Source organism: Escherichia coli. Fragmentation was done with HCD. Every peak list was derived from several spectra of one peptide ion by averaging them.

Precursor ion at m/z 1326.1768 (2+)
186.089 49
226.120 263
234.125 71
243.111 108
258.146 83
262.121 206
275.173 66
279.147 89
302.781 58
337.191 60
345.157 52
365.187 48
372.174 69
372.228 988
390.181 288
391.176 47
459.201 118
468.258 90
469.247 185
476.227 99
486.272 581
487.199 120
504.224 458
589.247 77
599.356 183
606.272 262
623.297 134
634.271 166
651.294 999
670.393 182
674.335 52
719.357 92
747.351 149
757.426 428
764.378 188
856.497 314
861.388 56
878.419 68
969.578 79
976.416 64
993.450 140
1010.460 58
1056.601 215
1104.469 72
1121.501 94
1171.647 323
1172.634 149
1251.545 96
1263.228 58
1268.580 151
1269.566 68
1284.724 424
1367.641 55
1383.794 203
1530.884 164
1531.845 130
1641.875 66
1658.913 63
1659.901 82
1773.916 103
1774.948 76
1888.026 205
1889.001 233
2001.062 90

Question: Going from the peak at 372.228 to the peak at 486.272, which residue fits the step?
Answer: With a residue mass of 114.043, asparagine (N) matches the gap of 114.044.

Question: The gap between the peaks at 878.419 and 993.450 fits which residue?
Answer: The peaks are 115.031 apart, matching aspartate (D) with residue mass 115.027.

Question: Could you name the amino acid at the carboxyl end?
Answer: Lysine, symbol K.

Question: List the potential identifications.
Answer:
- [+57.0215]-FGQNFLNDQFVIDSIVSAINPQK, probability 0.99

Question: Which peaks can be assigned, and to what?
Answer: {"275.173": "y2 +QK", "372.228": "y3 +P", "486.272": "y4 +N", "599.356": "y5 +I", "670.393": "y6 +A", "757.426": "y7 +S", "856.497": "y8 +V", "969.578": "y9 +I", "1056.601": "y10 +S", "1171.647": "y11 +D", "1284.724": "y12 +I", "1383.794": "y13 +V", "1530.884": "y14 +F", "1658.913": "y15 +Q", "2001.062": "y18 +LND", "262.121": "b2 +[+57.0215]-FG", "390.181": "b3 +Q", "504.224": "b4 +N", "651.294": "b5 +F", "764.378": "b6 +L", "878.419": "b7 +N", "993.450": "b8 +D", "1121.501": "b9 +Q", "1268.580": "b10 +F", "1367.641": "b11 +V", "258.146": "y2-NH3", "468.258": "y4-H2O", "469.247": "y4-NH3", "1641.875": "y15-NH3", "372.174": "b3-H2O", "487.199": "b4-NH3", "634.271": "b5-NH3", "747.351": "b6-NH3", "861.388": "b7-NH3", "976.416": "b8-NH3", "1104.469": "b9-NH3", "1251.545": "b10-NH3", "234.125": "a2", "476.227": "a4", "623.297": "a5", "186.089": "internal-GQ", "226.120": "internal-PQ", "243.111": "internal-QN", "1172.634": "y11 13C", "1269.566": "b10 13C", "1659.901": "y15 13C"}

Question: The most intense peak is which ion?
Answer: m/z 651.294, ion b5, the first 5 residues (FGQNF), charge 1+.

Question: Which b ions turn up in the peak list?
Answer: b2, b3, b4, b5, b6, b7, b8, b9, b10 and b11.